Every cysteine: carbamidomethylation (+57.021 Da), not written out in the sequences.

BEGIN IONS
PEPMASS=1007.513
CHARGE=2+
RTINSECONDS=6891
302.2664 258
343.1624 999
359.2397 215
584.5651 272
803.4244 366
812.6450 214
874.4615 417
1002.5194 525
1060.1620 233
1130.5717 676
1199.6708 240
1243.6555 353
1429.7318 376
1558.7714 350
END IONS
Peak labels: 359.2397 [y3] | 803.4244 [y6] | 874.4615 [y7] | 1002.5194 [y8] | 1130.5717 [y9] | 1243.6555 [y10] | 1429.7318 [y12] | 1558.7714 [y13] | 343.1624 [b3]
Plausible peptides:
1. LNDLEDALQQAK(+72.02)EDLAR (prob. 0.90)
Formula: C84H140N24O33
Theoretical neutral mass: 2013.0015 Da
Backbone bonds with an ion: 9 of 16
Protein: Keratin, type II cytoskeletal 1 (KRT1, P04264)
Protein's organism: Homo sapiens

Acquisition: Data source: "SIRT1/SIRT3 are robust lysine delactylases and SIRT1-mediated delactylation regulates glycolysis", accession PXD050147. The sample material stems from Homo sapiens. Conditions of this sample: strain: HepG2; material: cells; health: hepatoblastoma; genotype: wild type; extract: lysine lactylation peptide enrichment (pan anti-Kla). Digestion enzyme: trypsin. Instrument and fragmentation method: Q Exactive HF, HCD.